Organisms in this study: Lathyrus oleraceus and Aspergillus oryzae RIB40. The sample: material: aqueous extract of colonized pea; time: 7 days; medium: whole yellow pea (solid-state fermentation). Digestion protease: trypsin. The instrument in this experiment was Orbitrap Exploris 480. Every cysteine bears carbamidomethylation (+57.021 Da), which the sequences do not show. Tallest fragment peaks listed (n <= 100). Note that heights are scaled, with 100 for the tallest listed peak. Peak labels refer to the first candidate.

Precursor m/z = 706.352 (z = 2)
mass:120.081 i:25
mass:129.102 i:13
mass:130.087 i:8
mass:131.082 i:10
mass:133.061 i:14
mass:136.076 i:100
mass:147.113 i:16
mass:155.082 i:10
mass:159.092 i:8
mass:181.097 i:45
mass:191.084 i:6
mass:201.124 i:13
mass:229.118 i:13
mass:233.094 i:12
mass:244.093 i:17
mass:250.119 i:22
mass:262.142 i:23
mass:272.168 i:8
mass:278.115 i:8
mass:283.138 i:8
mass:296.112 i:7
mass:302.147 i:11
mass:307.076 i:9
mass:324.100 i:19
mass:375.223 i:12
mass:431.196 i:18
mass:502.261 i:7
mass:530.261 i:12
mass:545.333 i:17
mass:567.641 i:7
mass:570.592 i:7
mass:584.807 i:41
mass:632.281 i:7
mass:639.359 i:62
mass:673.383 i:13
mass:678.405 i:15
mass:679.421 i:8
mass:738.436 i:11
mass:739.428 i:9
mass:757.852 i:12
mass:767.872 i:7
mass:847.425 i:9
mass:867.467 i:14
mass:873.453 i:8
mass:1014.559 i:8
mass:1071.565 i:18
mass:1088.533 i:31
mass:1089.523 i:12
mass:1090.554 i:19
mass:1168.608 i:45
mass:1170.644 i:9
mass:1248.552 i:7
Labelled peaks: 120.081 = immonium F, 244.093 = b2, 272.168 = y2, 283.138 = internal QPG, 431.196 = internal PGFE, 530.261 = internal PGFEV, 584.807 = y11²⁺, 639.359 = y6, 738.436 = y7, 867.467 = y8, 1071.565 = y10, 1168.608 = y11
First choice: DQPGFEVPNGVPR (99%)
Modifications: none
Share of listed intensity explained: 32%
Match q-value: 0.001
Protein: DNA, SC010 (AO090010000202, Q2TXC3)
Stretches of unproven order: D1-Q2, G4-F5, P8-V11, P12-R13